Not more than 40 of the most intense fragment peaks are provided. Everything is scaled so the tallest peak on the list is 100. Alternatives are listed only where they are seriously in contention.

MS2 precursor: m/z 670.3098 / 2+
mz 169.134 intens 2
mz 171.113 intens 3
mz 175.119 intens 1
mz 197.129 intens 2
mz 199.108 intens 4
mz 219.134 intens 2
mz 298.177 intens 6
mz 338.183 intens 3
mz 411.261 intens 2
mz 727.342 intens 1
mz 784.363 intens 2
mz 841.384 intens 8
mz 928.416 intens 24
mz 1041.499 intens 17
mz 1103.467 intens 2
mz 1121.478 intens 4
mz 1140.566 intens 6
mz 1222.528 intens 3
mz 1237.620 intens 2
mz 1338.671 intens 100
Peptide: TM[+15.9949]IDTNDNTVTV (prob. 0.60)
Observed mass: 1338.605 Da
Ion assignments:
219.134 → y2
298.177 → b3-CH4SO
1103.467 → b10-H2O
1121.478 → b10
1222.528 → b11

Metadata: Sample source (organism): Homo sapiens. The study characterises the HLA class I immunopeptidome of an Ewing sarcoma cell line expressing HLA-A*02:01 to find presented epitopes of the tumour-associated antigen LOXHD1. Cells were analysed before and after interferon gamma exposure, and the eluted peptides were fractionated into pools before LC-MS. The sample: run type: fraction series; strain: SK-N-MC expressing HLA-A*02:01; material: cells; health: Ewing sarcoma; treatment: untreated; extract: HLA class I peptides (bb7.2 immunoprecipitation); fraction: 6. There was no protease digestion in this experiment. What were the spectra measured on? Orbitrap Fusion.